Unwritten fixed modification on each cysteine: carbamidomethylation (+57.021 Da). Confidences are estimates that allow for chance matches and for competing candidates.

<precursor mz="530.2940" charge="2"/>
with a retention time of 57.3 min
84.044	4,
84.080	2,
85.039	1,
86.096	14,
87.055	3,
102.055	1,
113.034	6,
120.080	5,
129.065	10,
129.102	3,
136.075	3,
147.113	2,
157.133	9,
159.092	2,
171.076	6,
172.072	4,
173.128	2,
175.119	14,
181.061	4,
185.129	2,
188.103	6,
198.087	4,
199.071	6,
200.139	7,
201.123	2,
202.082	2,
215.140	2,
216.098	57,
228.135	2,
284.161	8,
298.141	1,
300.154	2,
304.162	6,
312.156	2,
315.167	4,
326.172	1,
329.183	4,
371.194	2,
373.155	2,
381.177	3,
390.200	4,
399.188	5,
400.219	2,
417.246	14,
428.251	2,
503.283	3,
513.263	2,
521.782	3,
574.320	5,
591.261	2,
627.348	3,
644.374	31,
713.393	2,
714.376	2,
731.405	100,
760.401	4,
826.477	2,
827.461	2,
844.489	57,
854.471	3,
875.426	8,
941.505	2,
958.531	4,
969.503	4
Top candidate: TNISNLLER
Match probability: 99%
Modified residues: none
Elemental formula: C44H78N14O16
Monoisotopic mass: 1058.5720 Da
Bond coverage: 7 of 8
Neutral mass: 1058.573 Da
Order taken from the database: N5-L6
Peak identities:
ion	m/z
y1	175.119
y2	304.162
y3	417.246
y5	644.374
y6	731.405
y7	844.489
y8	958.531
b2	216.098
b3	329.183
y3-NH3	400.219
y5-NH3	627.348
y6-H2O	713.393
y6-NH3	714.376
y7-H2O	826.477
y7-NH3	827.461
y8-NH3	941.505
b2-H2O	198.087
b2-NH3	199.071
b3-NH3	312.156
b4-NH3	399.188
a2	188.103
precursor-NH3++	521.782
int(IS-CO)	173.128
int(NI-CO)	200.139
int(IS)	201.123
int(SN)	202.082
int(NI)	228.135
int(NIS)	315.167
int(ISNL)	428.251
E-H2O immonium	84.044
L/I immonium	86.096
N immonium	87.055
E immonium	102.055
Apparently also in the isolation window: ALDWAINEK (2+, m/z 530.28): y1 147.113, b2 185.129, b3 300.154, y3 390.200, y4 503.283, y5 574.320, y6 760.401, y7 875.426

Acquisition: The sample was prepared from Lathyrus oleraceus. Conditions of this sample: material: chloroplast membrane fraction; extract: sucrose gradient membrane fraction, in-gel tryptic digest. The protease used was trypsin. MS/MS acquired on Orbitrap Eclipse.